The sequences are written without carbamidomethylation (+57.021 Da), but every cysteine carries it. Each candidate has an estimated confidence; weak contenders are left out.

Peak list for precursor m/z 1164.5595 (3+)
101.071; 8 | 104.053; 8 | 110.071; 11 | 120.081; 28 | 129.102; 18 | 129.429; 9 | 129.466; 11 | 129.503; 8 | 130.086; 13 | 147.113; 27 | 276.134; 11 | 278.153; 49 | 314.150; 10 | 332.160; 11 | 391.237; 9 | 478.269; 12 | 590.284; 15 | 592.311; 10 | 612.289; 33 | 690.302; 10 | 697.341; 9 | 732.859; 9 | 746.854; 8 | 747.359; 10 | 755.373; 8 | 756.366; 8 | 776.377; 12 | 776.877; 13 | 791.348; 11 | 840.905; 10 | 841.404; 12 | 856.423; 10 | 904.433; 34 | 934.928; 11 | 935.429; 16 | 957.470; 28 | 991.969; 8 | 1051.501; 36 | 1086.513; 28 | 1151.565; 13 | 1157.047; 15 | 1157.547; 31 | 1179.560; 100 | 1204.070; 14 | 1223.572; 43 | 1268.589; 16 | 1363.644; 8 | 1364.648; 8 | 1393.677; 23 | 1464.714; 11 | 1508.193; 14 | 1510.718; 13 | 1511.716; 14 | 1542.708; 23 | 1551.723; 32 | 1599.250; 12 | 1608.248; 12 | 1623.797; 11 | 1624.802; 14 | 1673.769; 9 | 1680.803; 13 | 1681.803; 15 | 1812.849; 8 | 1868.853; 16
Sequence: FRCPETLFQPSFIGMESAGIHETTYNSIMK - 90%
PTMs: only the fixed ones
Elemental formula: C155H235N39O47S3
Mass error: +5.9 ppm
Backbone bonds with an ion: 22 of 29
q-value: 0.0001
Order not fixed by the main ion series: F1-E5, P10-S11, M15-E16, G19-I20
Explained peaks: 101.071 = imm Q; 104.053 = imm M; 110.071 = imm H; 120.081 = imm F; 129.102 = y1-H2O+; 130.086 = y1-NH3+; 147.113 = y1+; 276.134 = int(FQ); 278.153 = y2+; 314.150 = int(PSF-H2O); 332.160 = int(PSF); 391.237 = y3+; 478.269 = y4+; 590.284 = b9++; 592.311 = y5+; 612.289 = y10++; 690.302 = b5+; 697.341 = y12++; 732.859 = y13++; 746.854 = b12-H2O++; 747.359 = b12-H2O++ isotope; 755.373 = y6+; 776.377 = y14++; 776.877 = y14++ isotope; 791.348 = b6+; 840.905 = b14++; 841.404 = b14++ isotope; 856.423 = y7+; 904.433 = b7+; 934.928 = y17++; 935.429 = y17++ isotope; 957.470 = y8+; 1051.501 = b8+; 1086.513 = y9+; 1151.565 = a9+; 1157.047 = y21++; 1157.547 = y21++ isotope; 1179.560 = b9+; 1223.572 = y10+; 1363.644 = b11+; 1364.648 = b11+ isotope; 1393.677 = y12+; 1464.714 = y13+; 1510.718 = b12+; 1511.716 = b12+ isotope; 1542.708 = b27-NH3++; 1599.250 = b28-NH3++; 1623.797 = b13+; 1624.802 = b13+ isotope; 1680.803 = b14+; 1681.803 = b14+ isotope; 1868.853 = y17+

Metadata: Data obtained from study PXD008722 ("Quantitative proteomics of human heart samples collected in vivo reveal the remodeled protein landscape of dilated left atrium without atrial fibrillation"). Taxon: Homo sapiens. Sample conditions: material: right atrium biopsy; clinical group: mitral valve regurgitation; fraction: 5. Cleaved with trypsin. Instrument: Q Exactive; fragmentation: HCD.